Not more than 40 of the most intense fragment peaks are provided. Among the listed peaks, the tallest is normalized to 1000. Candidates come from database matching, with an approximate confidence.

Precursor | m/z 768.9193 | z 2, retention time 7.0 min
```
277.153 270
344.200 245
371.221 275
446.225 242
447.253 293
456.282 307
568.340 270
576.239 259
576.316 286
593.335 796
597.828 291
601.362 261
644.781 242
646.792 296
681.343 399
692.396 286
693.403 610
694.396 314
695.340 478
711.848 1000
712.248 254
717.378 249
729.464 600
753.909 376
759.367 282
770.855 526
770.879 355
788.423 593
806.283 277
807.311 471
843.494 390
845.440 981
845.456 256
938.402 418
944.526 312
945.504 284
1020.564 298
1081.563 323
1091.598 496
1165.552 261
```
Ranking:
1) VKDLHVGATVAPSSR [0.99]
Precursor error: -11.7 ppm
Share of listed intensity explained: 35%
Bond coverage: 8 of 14
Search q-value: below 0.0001
Measured neutral mass: 1535.824 Da
Order not fixed by the main ion series: V1-D3, T9-V10, P12-R15
Explained peaks: y4+ 446.225, b4+ 456.282, b5-NH3+ 576.316, b5+ 593.335, y12++ 597.828, b6+ 692.396, y7+ 717.378, y8+ 788.423, y9+ 845.440, y10+ 944.526, b10+ 1020.564, y11+ 1081.563, b11+ 1091.598

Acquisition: Experimental condition: organism: Macaca fascicularis; material: sperm. Digestion was done with trypsin. Data acquired on timsTOF Pro.